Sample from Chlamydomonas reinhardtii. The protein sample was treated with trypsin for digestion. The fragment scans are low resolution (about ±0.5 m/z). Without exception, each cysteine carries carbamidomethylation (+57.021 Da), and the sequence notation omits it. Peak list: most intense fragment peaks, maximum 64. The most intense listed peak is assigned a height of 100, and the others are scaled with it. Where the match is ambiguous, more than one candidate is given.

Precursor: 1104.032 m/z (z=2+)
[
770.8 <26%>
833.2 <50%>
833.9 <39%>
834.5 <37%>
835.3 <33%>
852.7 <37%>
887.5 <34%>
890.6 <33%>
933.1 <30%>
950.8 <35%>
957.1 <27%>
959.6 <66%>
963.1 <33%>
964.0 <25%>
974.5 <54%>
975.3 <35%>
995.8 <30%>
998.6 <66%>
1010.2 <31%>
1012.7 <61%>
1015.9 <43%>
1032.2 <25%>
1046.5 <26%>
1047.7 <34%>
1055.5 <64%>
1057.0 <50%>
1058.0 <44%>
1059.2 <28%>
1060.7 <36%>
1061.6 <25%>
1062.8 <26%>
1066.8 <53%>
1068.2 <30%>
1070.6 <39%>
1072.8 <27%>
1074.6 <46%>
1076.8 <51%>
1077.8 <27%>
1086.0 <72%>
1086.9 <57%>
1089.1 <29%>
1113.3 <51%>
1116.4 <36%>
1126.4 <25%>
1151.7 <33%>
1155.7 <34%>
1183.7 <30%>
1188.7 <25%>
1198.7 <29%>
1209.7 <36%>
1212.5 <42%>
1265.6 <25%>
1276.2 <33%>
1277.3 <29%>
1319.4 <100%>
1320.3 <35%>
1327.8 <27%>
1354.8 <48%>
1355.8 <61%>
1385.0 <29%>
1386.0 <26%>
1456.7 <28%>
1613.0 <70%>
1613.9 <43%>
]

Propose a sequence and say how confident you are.
* ASHSILM[+15.9949]ELLTDEGVGTM[+15.9949]ITG (confidence 0.99)

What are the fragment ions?
998.6 b9, 1209.7 y12, 1327.8 b12, 1456.7 b13, 1613.0 b15, 1613.9 b15 13C